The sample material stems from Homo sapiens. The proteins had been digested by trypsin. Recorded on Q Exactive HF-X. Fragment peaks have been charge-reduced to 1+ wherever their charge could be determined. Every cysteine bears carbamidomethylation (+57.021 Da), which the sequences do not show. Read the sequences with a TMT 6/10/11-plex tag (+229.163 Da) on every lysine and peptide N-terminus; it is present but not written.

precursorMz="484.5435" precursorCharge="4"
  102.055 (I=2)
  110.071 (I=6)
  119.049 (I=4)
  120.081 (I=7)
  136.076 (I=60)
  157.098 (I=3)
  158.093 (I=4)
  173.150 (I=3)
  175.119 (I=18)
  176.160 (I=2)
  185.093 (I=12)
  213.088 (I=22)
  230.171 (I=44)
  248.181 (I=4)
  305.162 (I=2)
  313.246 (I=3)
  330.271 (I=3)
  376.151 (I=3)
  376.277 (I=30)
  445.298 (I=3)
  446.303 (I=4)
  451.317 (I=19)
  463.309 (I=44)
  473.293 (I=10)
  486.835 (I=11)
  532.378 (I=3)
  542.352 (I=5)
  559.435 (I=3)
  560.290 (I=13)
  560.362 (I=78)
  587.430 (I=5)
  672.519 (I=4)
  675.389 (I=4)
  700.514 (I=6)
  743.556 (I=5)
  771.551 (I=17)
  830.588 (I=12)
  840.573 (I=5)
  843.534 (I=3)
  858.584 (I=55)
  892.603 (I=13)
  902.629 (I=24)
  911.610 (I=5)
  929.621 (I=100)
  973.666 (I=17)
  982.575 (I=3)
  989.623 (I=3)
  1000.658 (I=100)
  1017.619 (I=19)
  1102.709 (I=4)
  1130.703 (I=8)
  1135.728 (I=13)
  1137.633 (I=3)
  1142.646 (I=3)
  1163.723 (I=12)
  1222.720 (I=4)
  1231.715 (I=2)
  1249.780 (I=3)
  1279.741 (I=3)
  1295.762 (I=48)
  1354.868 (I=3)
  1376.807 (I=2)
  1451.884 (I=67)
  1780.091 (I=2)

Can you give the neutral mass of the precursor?
By the relation M = (m/z − 1.00728) × 4, M is 1934.145 Da.

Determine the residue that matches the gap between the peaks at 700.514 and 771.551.
The step is 71.037; alanine (A) has residue mass 71.037 and matches it.

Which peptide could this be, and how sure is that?
KLASAAYPDPSK
Probability correct: 0.99

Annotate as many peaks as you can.
immonium Y (136.08); int(PS-CO) (157.10); int(PS) (185.09); int(PD) (213.09); cleaved tag (230.17); int(YPD) (376.15); y1 (376.28); y2-H2O (445.30); y2 (463.31); y3-H2O (542.35); a1 (559.44); y3 (560.36); b1 (587.43); a2 (672.52); y4 (675.39); b2 (700.51); a3 (743.56); b3 (771.55); a4 (830.59); b4-H2O (840.57); b4 (858.58); b5-H2O (911.61); b5 (929.62); b6 (1000.66); a7 (1135.73); b7 (1163.72)